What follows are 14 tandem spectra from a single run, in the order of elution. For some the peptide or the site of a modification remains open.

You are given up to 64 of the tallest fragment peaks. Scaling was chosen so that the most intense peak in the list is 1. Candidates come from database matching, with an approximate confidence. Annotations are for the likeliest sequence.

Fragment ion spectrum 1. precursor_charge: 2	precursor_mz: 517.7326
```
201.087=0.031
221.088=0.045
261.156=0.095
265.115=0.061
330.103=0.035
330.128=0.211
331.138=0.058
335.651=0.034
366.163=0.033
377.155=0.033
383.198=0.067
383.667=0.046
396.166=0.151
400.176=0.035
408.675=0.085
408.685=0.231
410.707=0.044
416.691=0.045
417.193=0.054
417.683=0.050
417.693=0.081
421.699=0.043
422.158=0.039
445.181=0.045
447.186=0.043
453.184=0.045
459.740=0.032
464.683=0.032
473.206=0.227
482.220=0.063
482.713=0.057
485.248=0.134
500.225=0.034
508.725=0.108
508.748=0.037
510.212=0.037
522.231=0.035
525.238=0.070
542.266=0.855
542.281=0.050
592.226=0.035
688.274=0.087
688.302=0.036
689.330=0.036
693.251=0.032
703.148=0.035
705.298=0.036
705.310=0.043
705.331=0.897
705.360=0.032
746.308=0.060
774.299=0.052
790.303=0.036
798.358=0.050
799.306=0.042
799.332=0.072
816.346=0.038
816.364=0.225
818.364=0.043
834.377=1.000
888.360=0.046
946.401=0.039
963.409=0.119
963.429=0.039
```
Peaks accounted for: y2 at 261.156, y4 at 485.248, y5 at 542.266, y6 at 705.331, y7 at 834.377, y7^2 at 417.693, y8 at 963.409, y8^2 at 482.220, b2 at 201.087, b3 at 330.128, b7 at 774.299, b8 at 888.360, y5-NH3 at 525.238, y6-NH3 at 688.302, y7-H2O at 816.364, y7-H2O^2 at 408.685, y8-NH3 at 946.401, y8-H2O^2 at 473.206, a7 at 746.308, prec-H2O^2 at 508.725, int(GSHN) at 396.166, int(EEY) at 422.158, int(YGSH) at 445.181
Shortlist: {"AEEYGSHNK": "secure"}
Theoretical neutral mass: 1033.4465 Da
Taxon: Candidatus Lokiarchaeum
Precursor neutral mass: 1033.451 Da

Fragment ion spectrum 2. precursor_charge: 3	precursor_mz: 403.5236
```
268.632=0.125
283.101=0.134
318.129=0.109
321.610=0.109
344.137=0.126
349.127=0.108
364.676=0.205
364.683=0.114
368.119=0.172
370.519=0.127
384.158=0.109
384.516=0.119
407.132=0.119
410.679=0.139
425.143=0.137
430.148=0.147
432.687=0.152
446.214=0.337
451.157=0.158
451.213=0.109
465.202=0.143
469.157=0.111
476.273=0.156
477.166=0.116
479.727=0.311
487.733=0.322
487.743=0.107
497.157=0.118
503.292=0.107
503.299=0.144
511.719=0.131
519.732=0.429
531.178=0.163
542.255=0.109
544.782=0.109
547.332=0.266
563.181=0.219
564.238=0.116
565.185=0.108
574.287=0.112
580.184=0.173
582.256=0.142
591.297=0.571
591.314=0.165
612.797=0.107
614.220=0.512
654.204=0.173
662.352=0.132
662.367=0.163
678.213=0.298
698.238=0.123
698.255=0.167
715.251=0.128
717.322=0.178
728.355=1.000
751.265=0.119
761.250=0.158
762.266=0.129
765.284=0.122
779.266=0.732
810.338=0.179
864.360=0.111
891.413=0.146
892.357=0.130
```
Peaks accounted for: y4 at 476.273, y5 at 591.297, y6 at 728.355, y6^2 at 364.683, y7 at 891.413, y7^2 at 446.214, y8^2 at 519.732, y9^3 at 384.516, y8-CH4SO^2 at 487.733, int(HDD) at 368.119
Shortlist: {"GIM(ox)YHDDTIK": "favoured", "GIM(ox)YHDESIK": "outside chance"}
Another sequence also explains some of the peaks.
Precursor neutral mass: 1207.549 Da

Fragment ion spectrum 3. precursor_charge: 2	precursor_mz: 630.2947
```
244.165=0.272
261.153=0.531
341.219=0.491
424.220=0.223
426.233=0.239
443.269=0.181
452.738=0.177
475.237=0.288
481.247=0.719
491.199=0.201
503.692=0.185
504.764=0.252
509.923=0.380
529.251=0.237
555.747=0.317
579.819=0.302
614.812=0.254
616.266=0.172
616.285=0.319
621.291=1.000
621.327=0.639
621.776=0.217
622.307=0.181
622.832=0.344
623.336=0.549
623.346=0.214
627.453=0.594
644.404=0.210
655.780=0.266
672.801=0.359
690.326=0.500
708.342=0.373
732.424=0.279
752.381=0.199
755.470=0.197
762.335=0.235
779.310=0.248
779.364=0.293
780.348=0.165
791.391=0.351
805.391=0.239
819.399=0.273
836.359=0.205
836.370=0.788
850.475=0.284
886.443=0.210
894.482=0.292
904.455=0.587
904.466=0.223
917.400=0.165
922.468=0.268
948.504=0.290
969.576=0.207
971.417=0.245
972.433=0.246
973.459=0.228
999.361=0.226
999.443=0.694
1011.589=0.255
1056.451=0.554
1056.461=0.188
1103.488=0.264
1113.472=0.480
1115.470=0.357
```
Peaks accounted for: y3 at 261.153, y4 at 424.220, y5 at 481.247, y9 at 917.400, y10 at 1103.488, b5 at 616.285, b7 at 836.370, b8 at 999.443, b9 at 1056.451, b10 at 1113.472, b6-NH3 at 762.335, prec-H2O^2 at 621.291, prec-NH3^2 at 621.776
Shortlist: {"RWESGYGYGGK": "secure"}
Theoretical neutral mass: 1258.5731 Da
Taxon: Candidatus Lokiarchaeum
Precursor neutral mass: 1258.575 Da

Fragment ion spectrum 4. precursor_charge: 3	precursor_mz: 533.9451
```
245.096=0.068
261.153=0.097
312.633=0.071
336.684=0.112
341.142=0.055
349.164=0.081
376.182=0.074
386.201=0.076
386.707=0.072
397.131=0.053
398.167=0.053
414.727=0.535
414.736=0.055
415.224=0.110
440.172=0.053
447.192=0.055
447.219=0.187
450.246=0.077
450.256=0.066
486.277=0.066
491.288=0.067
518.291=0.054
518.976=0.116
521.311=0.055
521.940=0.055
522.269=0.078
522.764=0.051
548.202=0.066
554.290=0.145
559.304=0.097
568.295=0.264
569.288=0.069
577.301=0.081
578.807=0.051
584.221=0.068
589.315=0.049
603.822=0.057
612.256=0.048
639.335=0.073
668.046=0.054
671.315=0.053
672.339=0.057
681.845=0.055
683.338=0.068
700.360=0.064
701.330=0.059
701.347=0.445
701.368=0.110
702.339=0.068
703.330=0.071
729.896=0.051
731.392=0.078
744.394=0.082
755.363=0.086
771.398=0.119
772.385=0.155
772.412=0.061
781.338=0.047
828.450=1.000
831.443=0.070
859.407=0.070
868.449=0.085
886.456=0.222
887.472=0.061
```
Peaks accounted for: no assignments
Shortlist: unassigned
Precursor neutral mass: 1598.813 Da

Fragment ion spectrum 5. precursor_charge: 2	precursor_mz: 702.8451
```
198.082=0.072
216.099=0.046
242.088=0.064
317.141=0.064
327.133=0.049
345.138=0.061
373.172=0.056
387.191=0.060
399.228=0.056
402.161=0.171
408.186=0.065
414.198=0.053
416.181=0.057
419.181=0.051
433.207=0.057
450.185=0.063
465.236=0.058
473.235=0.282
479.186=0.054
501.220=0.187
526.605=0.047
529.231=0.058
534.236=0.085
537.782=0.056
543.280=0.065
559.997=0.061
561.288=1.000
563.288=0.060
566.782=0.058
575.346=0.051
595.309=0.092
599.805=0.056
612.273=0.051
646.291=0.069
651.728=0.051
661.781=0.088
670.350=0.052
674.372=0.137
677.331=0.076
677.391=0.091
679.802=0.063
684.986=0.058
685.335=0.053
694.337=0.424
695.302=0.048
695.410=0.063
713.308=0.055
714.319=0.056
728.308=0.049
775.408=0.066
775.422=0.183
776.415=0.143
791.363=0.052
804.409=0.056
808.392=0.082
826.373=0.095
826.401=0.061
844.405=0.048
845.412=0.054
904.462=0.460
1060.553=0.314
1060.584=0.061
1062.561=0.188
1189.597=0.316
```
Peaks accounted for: y5 at 561.288, y6 at 674.372, y7 at 775.422, y8 at 904.462, y10 at 1060.553, y11 at 1189.597, y11^2 at 595.309, b2 at 216.099, b3 at 345.138, b4 at 402.161, b8 at 844.405, y5-H2O at 543.280, b3-H2O at 327.133, b7-H2O at 713.308, b8-H2O at 826.401, prec-NH3^2 at 694.337, int(QEGV) at 414.198
Shortlist: {"SQEGVETIPSTEK": "secure"}
Theoretical neutral mass: 1403.6780 Da
Taxon: Candidatus Lokiarchaeum
Precursor neutral mass: 1403.676 Da

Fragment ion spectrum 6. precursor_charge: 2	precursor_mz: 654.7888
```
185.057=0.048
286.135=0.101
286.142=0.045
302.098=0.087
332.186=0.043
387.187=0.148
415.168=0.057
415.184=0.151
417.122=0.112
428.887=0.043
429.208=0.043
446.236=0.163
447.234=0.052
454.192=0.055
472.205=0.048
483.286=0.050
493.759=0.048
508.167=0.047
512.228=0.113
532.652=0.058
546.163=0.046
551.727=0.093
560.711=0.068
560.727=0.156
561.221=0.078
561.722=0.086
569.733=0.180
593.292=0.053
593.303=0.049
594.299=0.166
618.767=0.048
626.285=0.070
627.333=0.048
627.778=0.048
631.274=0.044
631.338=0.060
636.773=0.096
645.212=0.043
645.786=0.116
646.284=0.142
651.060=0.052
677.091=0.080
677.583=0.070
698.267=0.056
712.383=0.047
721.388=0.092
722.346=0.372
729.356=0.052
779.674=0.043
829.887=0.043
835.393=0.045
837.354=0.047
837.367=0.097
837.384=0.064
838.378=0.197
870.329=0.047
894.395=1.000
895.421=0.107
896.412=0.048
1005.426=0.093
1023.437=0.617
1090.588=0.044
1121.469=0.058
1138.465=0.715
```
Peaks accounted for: y5 at 446.236, y6 at 593.303, y7 at 722.346, y8 at 837.367, y9 at 894.395, y10 at 1023.437, y10^2 at 512.228, y11 at 1138.465, y11^2 at 569.733, y12^2 at 626.285, b3 at 286.142, b4 at 415.184, b5 at 472.205, y5-NH3 at 429.208, y10-H2O at 1005.426, y11-H2O^2 at 560.727, y11-NH3^2 at 561.221, b5-H2O at 454.192, b7-H2O at 698.267, a4 at 387.187, prec-H2O^2 at 645.786, prec-NH3^2 at 646.284, int(DEG) at 302.098, int(DEGD) at 417.122, y11-NH3^2 isotope at 561.722
Shortlist: {"GIDEGDEFNGGAK": "secure"}
Theoretical neutral mass: 1307.5630 Da
Taxon: Candidatus Lokiarchaeum
Precursor neutral mass: 1307.563 Da

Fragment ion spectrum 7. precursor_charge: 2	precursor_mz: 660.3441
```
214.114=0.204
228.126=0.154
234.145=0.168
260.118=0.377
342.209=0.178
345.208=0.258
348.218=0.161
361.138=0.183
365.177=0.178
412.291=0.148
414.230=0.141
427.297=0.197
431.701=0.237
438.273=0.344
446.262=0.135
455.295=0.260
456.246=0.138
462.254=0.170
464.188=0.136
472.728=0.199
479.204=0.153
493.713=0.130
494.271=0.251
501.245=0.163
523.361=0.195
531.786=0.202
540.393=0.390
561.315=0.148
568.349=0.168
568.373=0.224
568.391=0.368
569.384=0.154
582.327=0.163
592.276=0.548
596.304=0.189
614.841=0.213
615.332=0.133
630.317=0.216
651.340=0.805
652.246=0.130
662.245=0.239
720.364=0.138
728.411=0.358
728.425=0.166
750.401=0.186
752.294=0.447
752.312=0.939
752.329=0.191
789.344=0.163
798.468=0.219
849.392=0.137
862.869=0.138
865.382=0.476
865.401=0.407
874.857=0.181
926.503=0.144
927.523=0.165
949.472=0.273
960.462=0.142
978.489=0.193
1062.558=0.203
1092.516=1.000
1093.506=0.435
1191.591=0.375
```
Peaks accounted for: y2 at 234.145, y5 at 592.276, y6 at 752.312, y7 at 865.382, y8 at 978.489, y9 at 1092.516, y10 at 1191.591, y10^2 at 596.304, b3 at 342.209, b4 at 455.295, b5 at 568.373, b6 at 728.411, b8 at 926.503, y8-H2O at 960.462, b4-NH3 at 438.273, prec-H2O^2 at 651.340, int(NIIC(cam)) at 501.245
Shortlist: {"KVNIIC(cam)PTC(cam)SK": "secure"}
Theoretical neutral mass: 1318.6737 Da
Taxon: Candidatus Lokiarchaeum
Precursor neutral mass: 1318.674 Da

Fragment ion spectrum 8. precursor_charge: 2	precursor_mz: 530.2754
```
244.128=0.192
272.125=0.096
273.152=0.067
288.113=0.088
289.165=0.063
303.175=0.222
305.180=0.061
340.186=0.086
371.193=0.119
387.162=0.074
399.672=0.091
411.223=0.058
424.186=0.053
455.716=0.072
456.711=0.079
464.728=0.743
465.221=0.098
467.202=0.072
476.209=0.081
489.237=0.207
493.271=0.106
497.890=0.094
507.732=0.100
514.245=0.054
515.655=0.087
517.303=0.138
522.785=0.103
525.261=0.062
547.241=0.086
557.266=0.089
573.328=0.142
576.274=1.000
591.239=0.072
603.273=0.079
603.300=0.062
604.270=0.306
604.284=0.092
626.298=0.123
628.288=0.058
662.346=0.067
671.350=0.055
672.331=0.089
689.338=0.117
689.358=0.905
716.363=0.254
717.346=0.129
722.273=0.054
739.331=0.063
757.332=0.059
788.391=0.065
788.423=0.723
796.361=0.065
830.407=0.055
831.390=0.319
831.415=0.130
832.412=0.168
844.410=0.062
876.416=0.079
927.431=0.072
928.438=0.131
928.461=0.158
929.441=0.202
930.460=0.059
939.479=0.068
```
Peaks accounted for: y2 at 289.165, y5 at 576.274, y6 at 689.358, y7 at 788.423, b3 at 272.125, b4 at 371.193, y3-NH3 at 387.162, y6-H2O at 671.350, y6-NH3 at 672.331, a3 at 244.128
Shortlist: {"DGVVLATDNR": "probable"}
Theoretical neutral mass: 1058.5356 Da
Taxon: Candidatus Lokiarchaeum
Precursor neutral mass: 1058.536 Da

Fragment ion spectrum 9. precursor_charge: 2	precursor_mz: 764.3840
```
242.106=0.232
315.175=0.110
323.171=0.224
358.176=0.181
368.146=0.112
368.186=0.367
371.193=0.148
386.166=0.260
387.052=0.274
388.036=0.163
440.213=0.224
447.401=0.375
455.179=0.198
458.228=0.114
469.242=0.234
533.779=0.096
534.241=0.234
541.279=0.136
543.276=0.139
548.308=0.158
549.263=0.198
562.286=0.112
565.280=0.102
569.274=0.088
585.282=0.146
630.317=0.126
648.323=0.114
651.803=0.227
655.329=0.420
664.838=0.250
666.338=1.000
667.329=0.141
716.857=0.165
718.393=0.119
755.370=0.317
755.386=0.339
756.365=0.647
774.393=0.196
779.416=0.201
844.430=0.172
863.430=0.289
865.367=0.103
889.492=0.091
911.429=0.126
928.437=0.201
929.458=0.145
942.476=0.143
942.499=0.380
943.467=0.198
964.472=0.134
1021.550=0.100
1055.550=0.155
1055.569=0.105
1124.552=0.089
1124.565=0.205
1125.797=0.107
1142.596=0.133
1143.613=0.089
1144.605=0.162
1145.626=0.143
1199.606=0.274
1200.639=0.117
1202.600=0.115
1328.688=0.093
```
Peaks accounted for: y5 at 565.280, y6 at 666.338, y7 at 779.416, y8 at 942.476, y9 at 1055.569, y10 at 1142.596, y11 at 1199.606, b4 at 386.166, y6-H2O at 648.323, y10-H2O at 1124.565, y12-H2O^2 at 655.329, b8-H2O at 844.430, prec-H2O^2 at 755.370
Shortlist: {"AEQGSIYITSTETK": "secure"}
Theoretical neutral mass: 1526.7464 Da
Taxon: Candidatus Lokiarchaeum
Precursor neutral mass: 1526.753 Da

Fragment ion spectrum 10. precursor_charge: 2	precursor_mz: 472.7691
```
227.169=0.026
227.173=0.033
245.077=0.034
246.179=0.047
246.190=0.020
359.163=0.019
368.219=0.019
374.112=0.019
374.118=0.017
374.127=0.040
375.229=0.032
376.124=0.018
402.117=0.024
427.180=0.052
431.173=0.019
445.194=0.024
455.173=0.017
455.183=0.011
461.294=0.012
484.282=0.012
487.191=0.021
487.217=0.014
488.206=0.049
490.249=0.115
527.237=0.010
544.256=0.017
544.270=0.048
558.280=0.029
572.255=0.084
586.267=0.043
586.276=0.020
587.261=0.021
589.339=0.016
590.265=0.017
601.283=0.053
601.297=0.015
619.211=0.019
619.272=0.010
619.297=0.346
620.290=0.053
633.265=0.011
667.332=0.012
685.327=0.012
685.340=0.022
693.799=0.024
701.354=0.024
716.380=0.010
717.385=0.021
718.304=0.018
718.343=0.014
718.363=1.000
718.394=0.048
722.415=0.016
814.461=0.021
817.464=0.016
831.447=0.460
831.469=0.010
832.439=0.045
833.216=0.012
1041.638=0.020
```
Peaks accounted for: y2 at 246.179, y3 at 375.229, y4 at 490.249, y5 at 619.297, y6 at 718.363, y7 at 831.447, b2 at 227.173, y5-H2O at 601.283, int(ED) at 245.077, int(EDE) at 374.118
Shortlist: {"ILVEDEVK": "secure"}
Theoretical neutral mass: 943.5226 Da
Taxon: Candidatus Lokiarchaeum
Precursor neutral mass: 943.524 Da

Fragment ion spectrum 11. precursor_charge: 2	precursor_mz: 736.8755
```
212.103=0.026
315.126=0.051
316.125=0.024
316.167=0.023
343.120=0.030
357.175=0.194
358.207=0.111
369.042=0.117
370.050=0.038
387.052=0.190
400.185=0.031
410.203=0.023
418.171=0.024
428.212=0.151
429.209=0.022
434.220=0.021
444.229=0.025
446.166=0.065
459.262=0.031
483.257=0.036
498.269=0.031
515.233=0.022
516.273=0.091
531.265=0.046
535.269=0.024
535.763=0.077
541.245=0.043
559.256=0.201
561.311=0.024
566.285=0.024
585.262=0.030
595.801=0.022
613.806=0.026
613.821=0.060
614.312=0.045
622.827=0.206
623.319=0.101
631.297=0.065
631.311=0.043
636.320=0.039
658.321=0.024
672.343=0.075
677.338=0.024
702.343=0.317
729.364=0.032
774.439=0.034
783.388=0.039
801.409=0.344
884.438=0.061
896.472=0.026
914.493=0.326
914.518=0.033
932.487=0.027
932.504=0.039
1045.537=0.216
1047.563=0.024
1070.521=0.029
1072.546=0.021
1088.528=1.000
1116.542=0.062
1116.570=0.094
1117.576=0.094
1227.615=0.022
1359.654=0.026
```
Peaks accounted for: y3 at 358.207, y4 at 459.262, y5 at 516.273, y6 at 631.311, y7 at 702.343, y8 at 801.409, y9 at 914.493, y10 at 1045.537, y11 at 1116.570, y12^2 at 622.827, y13 at 1359.654, b3 at 357.175, b4 at 428.212, b5 at 559.256, b6 at 672.343, y5-H2O at 498.269, y8-H2O at 783.388, y9-H2O at 896.472, y12-NH3 at 1227.615, y12-H2O^2 at 613.821, y12-NH3^2 at 614.312, b4-H2O at 410.203, b5-H2O at 541.245, int(PN) at 212.103, int(AMI) at 316.167, int(QAMI) at 444.229, int(DQAM) at 446.166, y11 isotope at 1117.576
Shortlist: {"IDQAMIVADGTPNK": "secure"}
Theoretical neutral mass: 1471.7341 Da
Taxon: Candidatus Lokiarchaeum
Precursor neutral mass: 1471.736 Da

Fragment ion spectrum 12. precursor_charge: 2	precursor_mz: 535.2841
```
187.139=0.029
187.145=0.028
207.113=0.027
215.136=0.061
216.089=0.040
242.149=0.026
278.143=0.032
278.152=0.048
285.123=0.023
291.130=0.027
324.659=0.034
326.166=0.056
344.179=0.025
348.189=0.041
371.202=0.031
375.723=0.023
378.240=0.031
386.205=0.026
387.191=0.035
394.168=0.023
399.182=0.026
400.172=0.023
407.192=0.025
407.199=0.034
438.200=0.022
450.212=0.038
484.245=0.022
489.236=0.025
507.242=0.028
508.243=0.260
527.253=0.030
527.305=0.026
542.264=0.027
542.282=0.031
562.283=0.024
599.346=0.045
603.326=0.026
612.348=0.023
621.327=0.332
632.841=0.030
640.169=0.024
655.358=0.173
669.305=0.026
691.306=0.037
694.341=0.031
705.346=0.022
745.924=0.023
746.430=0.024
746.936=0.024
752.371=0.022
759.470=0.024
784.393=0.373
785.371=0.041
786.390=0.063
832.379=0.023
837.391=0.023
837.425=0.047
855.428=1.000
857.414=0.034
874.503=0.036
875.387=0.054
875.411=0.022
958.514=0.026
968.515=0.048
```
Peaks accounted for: y2 at 278.152, y3 at 407.199, y4 at 508.243, y5 at 621.327, y6 at 784.393, y7 at 855.428, y8 at 968.515, b2 at 215.136, y5-H2O at 603.326, y7-H2O at 837.425, a2 at 187.145, int(LTE) at 344.179, int(LAY) at 348.189, int(YLTE) at 507.242
Shortlist: {"TLAYLTEMK": "secure"}
Theoretical neutral mass: 1068.5525 Da
Taxon: Candidatus Lokiarchaeum
Precursor neutral mass: 1068.554 Da

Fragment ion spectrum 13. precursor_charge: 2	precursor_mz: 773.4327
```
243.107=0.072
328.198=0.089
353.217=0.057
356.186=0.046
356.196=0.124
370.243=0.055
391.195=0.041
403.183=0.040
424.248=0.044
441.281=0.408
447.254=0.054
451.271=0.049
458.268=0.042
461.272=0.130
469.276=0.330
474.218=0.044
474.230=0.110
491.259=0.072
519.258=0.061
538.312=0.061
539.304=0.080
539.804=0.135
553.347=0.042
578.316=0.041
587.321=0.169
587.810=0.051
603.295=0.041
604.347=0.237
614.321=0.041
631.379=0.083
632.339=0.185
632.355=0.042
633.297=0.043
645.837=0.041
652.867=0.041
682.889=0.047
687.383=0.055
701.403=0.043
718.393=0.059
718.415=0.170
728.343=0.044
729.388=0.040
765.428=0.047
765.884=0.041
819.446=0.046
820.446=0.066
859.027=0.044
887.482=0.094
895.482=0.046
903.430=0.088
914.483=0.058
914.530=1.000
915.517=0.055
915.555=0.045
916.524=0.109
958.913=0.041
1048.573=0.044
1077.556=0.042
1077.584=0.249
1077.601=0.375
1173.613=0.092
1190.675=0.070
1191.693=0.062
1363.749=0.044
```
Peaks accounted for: y4 at 461.272, y6 at 631.379, y7 at 718.415, y9 at 914.530, y10 at 1077.601, y10^2 at 539.304, y11 at 1190.675, y13^2 at 652.867, b5 at 356.196, b6 at 469.276, b7 at 632.339, b8 at 729.388, y11-NH3^2 at 587.321, b6-H2O at 451.271, b7-H2O at 614.321, a5 at 328.198, a6 at 441.281, a7 at 604.347, a8 at 701.403, int(GGIY) at 391.195
Shortlist: {"ALGGGIYPVSGIVTNK": "secure"}
Theoretical neutral mass: 1544.8562 Da
Taxon: Candidatus Lokiarchaeum
Precursor neutral mass: 1544.851 Da

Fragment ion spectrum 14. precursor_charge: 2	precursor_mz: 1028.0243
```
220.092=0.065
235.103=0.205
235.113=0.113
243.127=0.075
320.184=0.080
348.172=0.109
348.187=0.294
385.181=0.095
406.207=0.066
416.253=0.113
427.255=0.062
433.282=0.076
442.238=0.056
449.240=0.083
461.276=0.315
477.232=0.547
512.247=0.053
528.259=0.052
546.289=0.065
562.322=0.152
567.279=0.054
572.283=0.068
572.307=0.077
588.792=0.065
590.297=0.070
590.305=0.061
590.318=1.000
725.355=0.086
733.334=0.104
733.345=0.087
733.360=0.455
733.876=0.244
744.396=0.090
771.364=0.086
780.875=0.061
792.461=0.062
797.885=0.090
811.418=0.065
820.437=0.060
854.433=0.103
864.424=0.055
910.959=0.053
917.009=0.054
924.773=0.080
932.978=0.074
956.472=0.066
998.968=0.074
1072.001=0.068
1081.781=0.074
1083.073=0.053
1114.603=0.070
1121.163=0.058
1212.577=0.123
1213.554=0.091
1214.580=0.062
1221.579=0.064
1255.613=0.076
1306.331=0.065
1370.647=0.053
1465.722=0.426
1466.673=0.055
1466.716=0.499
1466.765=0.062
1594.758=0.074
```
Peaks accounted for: y4 at 512.247, y6 at 811.418, y10 at 1212.577, y13 at 1465.722, y13^2 at 733.360, y14 at 1594.758, y14^2 at 797.885, y15^2 at 854.433, y16^2 at 910.959, b2 at 235.103, b3 at 348.187, b4 at 461.276, b5 at 590.318, b7 at 744.396, b5-H2O at 572.307, a4 at 433.282, a5 at 562.322, int(AIIE) at 427.255, y13 isotope at 1466.716
Shortlist: {"YAIIEPGVTNGELWAYMK": "probable"}
Theoretical neutral mass: 2054.0183 Da
Taxon: Candidatus Lokiarchaeum
Precursor neutral mass: 2054.034 Da

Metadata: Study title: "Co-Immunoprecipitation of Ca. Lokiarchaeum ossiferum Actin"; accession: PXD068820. Sample origin: Candidatus Lokiarchaeum ossiferum. Conditions of this sample: material: formaldehyde-crosslinked cell lysate; treatment: anti-Lokiactin antibody pull-down; extract: immunoprecipitation, on-bead digest. Digestion: trypsin. MS/MS acquired on timsTOF HT.